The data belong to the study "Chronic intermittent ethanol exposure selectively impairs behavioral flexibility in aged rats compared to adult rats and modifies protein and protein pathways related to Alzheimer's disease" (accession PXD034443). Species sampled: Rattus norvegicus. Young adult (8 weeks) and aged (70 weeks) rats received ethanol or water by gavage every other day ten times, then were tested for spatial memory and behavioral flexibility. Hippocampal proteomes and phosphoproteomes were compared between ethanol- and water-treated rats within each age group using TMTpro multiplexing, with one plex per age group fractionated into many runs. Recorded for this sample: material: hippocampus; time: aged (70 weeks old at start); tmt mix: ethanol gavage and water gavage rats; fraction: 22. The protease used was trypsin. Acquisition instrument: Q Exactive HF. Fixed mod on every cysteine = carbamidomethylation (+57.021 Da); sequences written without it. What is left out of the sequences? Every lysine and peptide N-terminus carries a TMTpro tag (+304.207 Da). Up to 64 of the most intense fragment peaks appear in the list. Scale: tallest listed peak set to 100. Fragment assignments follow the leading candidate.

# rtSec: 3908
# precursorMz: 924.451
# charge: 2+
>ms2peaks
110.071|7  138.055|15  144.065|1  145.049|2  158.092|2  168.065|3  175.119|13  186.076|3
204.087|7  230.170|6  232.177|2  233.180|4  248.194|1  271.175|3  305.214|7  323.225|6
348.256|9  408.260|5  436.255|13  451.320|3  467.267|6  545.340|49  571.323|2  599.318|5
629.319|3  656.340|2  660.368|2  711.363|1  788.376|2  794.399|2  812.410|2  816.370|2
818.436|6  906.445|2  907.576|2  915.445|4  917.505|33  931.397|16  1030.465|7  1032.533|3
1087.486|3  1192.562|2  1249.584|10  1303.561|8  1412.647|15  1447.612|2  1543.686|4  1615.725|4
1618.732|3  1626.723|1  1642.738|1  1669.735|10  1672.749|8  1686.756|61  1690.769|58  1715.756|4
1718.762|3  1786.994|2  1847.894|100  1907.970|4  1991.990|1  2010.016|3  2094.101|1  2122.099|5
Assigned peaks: y(1)-17 (158.09); y(1) (175.12); y(2)-17 (271.18); cleaved tag (305.21); a(1) (408.26); b(1) (436.26); y(5) (545.34); a(2) (571.32); b(2) (599.32); b(3) (656.34); y(6) (660.37); a(4) (788.38); b(4) (816.37); y(8) (818.44); parent-18^2 (915.45); y(9) (917.51); b(5) (931.40); b(6) (1030.47); y(10) (1032.53); b(7) (1087.49); y(11) (1192.56); y(12) (1249.58); b(9) (1303.56); y(13) (1412.65); b(11) (1447.61); parent (1847.89)
Proposed peptide: MYGCDVGTDGSLLR
Confidence in the match: 99%
PTMs: only the fixed ones; Chemical formula: C71[13C]7H127N19[15N]2O26S2; Calculated monoisotopic mass: 1846.8878 Da; Intensity explained: 55%; Backbone bonds with an ion: 11 of 13; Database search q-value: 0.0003